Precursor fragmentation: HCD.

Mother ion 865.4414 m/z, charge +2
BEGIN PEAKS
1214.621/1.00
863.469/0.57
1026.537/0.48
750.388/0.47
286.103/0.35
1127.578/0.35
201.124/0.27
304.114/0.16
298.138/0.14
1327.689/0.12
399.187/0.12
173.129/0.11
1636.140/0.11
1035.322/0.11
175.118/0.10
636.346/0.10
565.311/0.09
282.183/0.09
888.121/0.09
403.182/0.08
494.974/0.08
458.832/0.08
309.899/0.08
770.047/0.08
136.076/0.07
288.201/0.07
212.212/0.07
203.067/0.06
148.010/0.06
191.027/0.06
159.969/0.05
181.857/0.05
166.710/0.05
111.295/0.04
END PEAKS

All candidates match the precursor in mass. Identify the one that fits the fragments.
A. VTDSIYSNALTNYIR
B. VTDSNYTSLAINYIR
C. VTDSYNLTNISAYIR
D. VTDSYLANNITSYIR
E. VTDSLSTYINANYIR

VTDSLSTYINANYIR, choice E. Ion types: b and y; matched: 7 for A, 6 for B, 5 for C, 5 for D and 12 for E.

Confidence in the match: almost certain, 99%
Ions assigned:
| m/z | ion |
|---|---|
| 175.118 | y1+ +R |
| 288.201 | y2+ +I |
| 565.311 | y4+ +NY |
| 636.346 | y5+ +A |
| 750.388 | y6+ +N |
| 863.469 | y7+ +I |
| 1026.537 | y8+ +Y |
| 1127.578 | y9+ +T |
| 1214.621 | y10+ +S |
| 1327.689 | y11+ +L |
| 201.124 | b2+ +VT |
| 403.182 | b4+ +DS |
| 298.138 | b3-H2O+ |
| 173.129 | a2+ |
| 203.067 | DS internal |
| 286.103 | TDS-H2O internal |
| 304.114 | TDS internal |
| 136.076 | imm(Y) |